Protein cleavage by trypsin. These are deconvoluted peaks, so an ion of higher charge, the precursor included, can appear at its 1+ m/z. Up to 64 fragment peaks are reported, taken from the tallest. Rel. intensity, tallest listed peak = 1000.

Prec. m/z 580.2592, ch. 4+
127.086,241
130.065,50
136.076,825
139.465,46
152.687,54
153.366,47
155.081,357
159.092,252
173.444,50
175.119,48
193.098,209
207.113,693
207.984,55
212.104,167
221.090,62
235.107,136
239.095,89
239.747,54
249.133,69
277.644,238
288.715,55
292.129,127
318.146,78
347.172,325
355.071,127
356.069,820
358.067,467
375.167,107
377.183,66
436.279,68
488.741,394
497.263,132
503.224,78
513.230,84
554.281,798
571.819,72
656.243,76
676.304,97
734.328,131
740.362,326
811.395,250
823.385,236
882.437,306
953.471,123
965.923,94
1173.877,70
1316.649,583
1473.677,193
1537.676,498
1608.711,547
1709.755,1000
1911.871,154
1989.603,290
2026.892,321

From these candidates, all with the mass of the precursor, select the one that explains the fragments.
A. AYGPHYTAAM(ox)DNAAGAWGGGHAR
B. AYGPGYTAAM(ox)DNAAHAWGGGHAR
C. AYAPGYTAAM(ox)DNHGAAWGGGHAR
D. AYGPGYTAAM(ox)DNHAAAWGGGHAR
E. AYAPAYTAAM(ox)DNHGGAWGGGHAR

D, i.e. AYGPGYTAAM(ox)DNHAAAWGGGHAR.

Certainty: 99%
Fragment assignments:
127.09  int. GP-CO
136.08  immonium Y
155.08  int. GP
159.09  immonium W
175.12  y1
207.11  a2
212.10  int. GPG
235.11  b2
249.13  y5^2+
277.64  y6^2+
292.13  b3
318.15  int. YGP
375.17  int. YGPG
497.26  y5
513.23  y15^3+
554.28  y6
676.30  y20^3+
740.36  y7
811.40  y8
882.44  y9
953.47  y10
1473.68  y15-CH4SO
1537.68  y15
1608.71  y16
1709.76  y17
2026.89  y20